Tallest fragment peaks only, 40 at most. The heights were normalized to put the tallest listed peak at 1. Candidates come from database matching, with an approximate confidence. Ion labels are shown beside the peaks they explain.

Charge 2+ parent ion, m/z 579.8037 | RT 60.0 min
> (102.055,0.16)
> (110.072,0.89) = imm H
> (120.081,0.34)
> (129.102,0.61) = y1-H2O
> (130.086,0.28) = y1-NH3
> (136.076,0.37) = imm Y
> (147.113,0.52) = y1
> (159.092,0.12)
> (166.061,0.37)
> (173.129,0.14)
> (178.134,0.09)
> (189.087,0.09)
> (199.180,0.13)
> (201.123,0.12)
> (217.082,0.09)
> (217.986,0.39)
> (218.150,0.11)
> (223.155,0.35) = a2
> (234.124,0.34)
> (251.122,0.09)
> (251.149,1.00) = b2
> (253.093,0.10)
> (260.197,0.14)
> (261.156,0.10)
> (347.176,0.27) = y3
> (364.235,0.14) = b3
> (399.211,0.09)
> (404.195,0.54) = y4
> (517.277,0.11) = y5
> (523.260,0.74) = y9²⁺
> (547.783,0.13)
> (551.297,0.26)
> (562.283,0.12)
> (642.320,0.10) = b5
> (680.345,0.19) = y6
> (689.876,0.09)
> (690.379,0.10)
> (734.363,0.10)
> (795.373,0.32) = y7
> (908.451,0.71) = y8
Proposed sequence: LHLDYIGPCK
Conf.: very strong, 99%
Alternatives: nothing close
Intensity explained: 65%
Cleavages seen: 8 of 9
Neutral mass: 1157.593 Da

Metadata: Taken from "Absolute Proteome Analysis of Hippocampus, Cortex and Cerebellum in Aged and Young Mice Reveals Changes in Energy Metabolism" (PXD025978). The sample is from Mus musculus. Sample conditions: strain: C57BL/10J; extract: SDS lysate, MED FASP LysC and trypsin digest. The sample was digested using trypsin. Acquisition details: instrument Q Exactive HF, fragmentation HCD.